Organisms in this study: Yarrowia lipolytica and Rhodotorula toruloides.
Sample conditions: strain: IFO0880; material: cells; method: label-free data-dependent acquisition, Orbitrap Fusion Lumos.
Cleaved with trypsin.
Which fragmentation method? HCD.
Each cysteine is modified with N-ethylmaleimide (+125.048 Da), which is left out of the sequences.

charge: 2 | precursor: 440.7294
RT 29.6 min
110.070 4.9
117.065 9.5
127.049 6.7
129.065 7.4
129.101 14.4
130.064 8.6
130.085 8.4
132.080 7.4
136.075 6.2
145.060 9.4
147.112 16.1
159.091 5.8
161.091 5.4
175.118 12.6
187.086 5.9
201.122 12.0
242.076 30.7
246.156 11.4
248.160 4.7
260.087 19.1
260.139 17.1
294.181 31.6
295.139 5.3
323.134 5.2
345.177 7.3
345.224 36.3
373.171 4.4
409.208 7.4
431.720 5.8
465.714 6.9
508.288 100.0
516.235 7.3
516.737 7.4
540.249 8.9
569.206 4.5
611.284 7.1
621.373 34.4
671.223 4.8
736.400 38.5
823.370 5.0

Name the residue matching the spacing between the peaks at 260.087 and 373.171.
The distance between the peaks is 113.084, which fits the residue mass of leucine or isoleucine (L/I), 113.084.

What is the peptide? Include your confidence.
GSDLYVAR
Confidence in the match: high

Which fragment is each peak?
y4+ at 508.29, y6+ at 736.40, y3+ at 345.22, y5+ at 621.37, b3-H2O+ at 242.08, b3+ at 260.09, y1+ at 175.12, y2+ at 246.16, a2+ at 117.07, b2+ at 145.06, a4+ at 345.18, b2-H2O+ at 127.05, Y immonium at 136.08, precursor-H2O++ at 431.72, b4+ at 373.17